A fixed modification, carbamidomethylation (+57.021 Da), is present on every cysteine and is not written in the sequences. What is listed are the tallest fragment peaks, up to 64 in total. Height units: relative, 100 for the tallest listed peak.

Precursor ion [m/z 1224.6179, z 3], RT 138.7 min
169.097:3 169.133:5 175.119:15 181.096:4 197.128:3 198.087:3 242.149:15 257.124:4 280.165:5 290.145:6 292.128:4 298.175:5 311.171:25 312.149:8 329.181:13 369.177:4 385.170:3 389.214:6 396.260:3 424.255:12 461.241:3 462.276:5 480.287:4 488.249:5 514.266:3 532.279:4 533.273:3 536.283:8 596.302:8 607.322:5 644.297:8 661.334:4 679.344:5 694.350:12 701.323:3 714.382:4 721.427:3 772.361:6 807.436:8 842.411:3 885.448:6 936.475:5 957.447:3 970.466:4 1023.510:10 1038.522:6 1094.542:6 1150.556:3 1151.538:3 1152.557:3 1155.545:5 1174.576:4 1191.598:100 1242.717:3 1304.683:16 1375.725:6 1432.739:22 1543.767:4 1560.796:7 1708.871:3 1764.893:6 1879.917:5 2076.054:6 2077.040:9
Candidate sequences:
#1 IQSIPTVYAFYQGQPVDGFQGALPASEISAFVDR: very high, 99%
Mods: none | Monoisotopic mass: 3670.8308 Da | Mass error: +0.3 ppm | Share of listed intensity explained: 78% | Cleavages seen: 20 of 33 | Protein: Thioredoxin (SPO3423, Q5LMY9) | Taxon: Ruegeria pomeroyi
Peak annotations:
175.12 → y1
290.15 → y2
389.21 → y3
536.28 → y4
607.32 → y5
694.35 → y6
807.44 → y7
936.48 → y8
1023.51 → y9
1094.54 → y10
1191.60 → y11
596.30 → y11++
1304.68 → y12
1375.73 → y13
1432.74 → y14
1560.80 → y15
1764.89 → y17
1879.92 → y18
2076.05 → y20
1038.52 → y20++
242.15 → b2
329.18 → b3
1174.58 → y11-NH3
1543.77 → y15-NH3
311.17 → b3-H2O
424.26 → b4-H2O
721.43 → b7-H2O
169.10 → PA internal
169.13 → PV-CO internal
197.13 → PV internal
257.12 → QGA internal
280.17 → SIP-H2O internal
292.13 → YQ internal
298.18 → SIP internal
369.18 → PVDG internal
385.17 → PASE internal
461.24 → PTVY internal
532.28 → PTVYA internal
679.34 → PTVYAF internal

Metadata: Species in the dataset: Alteromonas macleodii and Ruegeria pomeroyi DSS-3. Sample conditions: strain: DSS-3; material: cells; medium: glucose + acetate. Proteins were proteolysed with trypsin. Mass spectrometer: Orbitrap Fusion.